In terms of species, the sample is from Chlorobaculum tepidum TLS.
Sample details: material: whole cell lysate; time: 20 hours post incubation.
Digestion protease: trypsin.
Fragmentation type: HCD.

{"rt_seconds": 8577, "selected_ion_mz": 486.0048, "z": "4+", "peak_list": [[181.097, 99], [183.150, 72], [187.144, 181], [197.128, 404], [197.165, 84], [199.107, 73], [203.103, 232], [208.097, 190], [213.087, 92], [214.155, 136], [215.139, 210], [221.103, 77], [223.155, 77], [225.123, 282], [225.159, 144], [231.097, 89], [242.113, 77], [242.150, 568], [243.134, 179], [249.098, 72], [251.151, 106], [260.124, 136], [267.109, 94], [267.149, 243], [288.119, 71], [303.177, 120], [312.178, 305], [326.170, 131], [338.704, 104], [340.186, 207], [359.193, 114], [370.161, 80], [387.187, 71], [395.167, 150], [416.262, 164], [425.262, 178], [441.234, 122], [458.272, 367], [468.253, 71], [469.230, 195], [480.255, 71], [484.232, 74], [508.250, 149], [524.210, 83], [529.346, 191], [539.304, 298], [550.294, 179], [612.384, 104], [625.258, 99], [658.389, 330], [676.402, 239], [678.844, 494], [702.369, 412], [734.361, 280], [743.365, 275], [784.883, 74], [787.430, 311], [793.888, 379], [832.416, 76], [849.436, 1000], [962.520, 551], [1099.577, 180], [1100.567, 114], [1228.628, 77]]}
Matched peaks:
312.178,y(2)+
425.262,y(3)+
539.304,y(4)+
702.369,y(5)+
849.436,y(6)+
962.520,y(7)+
1099.577,y(8)+
550.294,y(8)++
1228.628,y(9)+
678.844,y(11)++
743.365,y(12)++
793.888,y(13)++
242.150,b(2)+
832.416,y(6)-NH3+
734.361,y(12)-H2O++
784.883,y(13)-H2O++
225.123,b(2)-NH3+
214.155,a(2)+
187.144,int LT-CO
197.128,int LT-H2O
203.103,int TE-CO
213.087,int TE-H2O
215.139,int LT
223.155,int HL-CO
231.097,int TE
249.098,int EH-H2O
251.151,int HL
267.109,int EH
288.119,int TEG
395.167,int GAEH
Suggested sequence: LQLTEGAEHLFYNLHR, near certain, 99%
Modified residues: none
Molecular formula: C88H133N25O25
Calculated monoisotopic mass: 1939.9904 Da
Mass error: -0.2 ppm
Backbone bonds with an ion: 12 of 15
Protein match: Phosphoserine phosphatase (serB, Q8KFZ7)
Residues: 262-277
Taxon: Chlorobaculum tepidum